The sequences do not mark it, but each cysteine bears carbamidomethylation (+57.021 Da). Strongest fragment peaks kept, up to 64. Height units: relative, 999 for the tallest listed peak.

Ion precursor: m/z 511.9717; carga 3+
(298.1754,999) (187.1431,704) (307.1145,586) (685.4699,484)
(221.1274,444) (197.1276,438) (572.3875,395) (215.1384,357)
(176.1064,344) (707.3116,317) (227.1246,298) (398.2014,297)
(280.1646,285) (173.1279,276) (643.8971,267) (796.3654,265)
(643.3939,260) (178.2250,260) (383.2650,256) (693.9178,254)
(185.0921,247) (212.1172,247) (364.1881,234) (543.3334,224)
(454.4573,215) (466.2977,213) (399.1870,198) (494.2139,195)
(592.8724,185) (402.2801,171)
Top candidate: FTTVETAVLAVVKR (very high, 99%)
Modifications: none
Explained intensity: 30%
From protein: Transcriptional repressor NrdR (nrdR, A0QVY8)
Matched peaks: 402.2801: y3; 572.3875: y5; 685.4699: y6; 543.3334: y10 2+; 592.8724: y11 2+; 643.3939: y12 2+; 693.9178: y13 2+; 221.1274: a2; 383.2650: int(VLAV); 643.8971: y12 2+ M+1

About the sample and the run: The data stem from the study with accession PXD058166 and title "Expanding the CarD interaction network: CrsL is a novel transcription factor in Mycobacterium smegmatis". Organism(s): Mycolicibacterium smegmatis. Experimental condition: material: cells; genotype: ApeB-FLAG; treatment: anhydrotetracycline induction; dose: 10 ng/mL anhydrotetracycline; time: stationary phase (24 h); medium: Middlebrook 7H9 with 0.2% glycerol and 0.05% Tween 80; extract: anti-FLAG immunoprecipitation eluate. Enzyme used for proteolysis: trypsin. Recorded with HCD fragmentation (instrument: Orbitrap Fusion Lumos).